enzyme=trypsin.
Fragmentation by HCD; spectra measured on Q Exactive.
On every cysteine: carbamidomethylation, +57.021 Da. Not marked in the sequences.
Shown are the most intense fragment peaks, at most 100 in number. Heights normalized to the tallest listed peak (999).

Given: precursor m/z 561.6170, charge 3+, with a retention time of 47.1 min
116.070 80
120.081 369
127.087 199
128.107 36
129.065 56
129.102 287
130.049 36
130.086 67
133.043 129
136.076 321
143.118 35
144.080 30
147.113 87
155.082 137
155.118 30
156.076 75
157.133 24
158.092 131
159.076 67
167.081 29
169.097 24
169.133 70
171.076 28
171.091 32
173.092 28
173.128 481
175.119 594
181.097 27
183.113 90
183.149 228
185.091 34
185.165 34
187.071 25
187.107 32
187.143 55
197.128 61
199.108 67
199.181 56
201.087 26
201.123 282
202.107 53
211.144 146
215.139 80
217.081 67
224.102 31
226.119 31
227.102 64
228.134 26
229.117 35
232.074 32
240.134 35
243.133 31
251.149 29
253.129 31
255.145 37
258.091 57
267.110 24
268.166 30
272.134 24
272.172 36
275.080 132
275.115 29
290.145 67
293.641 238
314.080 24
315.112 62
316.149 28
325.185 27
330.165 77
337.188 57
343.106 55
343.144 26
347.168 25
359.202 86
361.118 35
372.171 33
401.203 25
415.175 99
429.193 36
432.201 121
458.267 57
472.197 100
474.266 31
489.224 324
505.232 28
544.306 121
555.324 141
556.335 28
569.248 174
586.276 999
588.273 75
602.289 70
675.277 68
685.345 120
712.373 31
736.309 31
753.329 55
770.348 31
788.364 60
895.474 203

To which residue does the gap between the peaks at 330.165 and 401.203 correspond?
They sit 71.038 apart, and that matches alanine (A) (residue mass 71.037).

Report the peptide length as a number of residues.
Length: 15 residues.

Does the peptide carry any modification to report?
Modifications to report: none.

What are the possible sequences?
TVEACNLPIVPGPCR
ID confidence: confident, 99%

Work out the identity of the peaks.
127.087 PG-28 internal; 133.043 imm C(cam); 155.082 PG internal; 158.092 y1-17; 169.133 VP-28 internal; 173.092 EA-28 internal; 173.128 a2; 175.119 y1; 183.113 b2-18; 183.149 LP-28 internal; 197.128 VP internal; 201.087 EA internal; 201.123 b2; 211.144 LP internal; 228.134 NL internal; 229.117 VE internal; 232.074 AC internal; 258.091 PC internal; 275.080 CN internal; 293.641 y5^2; 315.112 GPC internal; 325.185 NLP internal; 330.165 b3; 343.106 EAC-18 internal; 361.118 EAC internal; 401.203 b4; 415.175 y3-17; 432.201 y3; 472.197 y4-17; 489.224 y4; 569.248 y5-17; 586.276 y5; 675.277 b6; 685.345 y6; 770.348 b7-18; 788.364 b7; 895.474 y8

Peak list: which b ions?
b2, b3, b4, b6 and b7.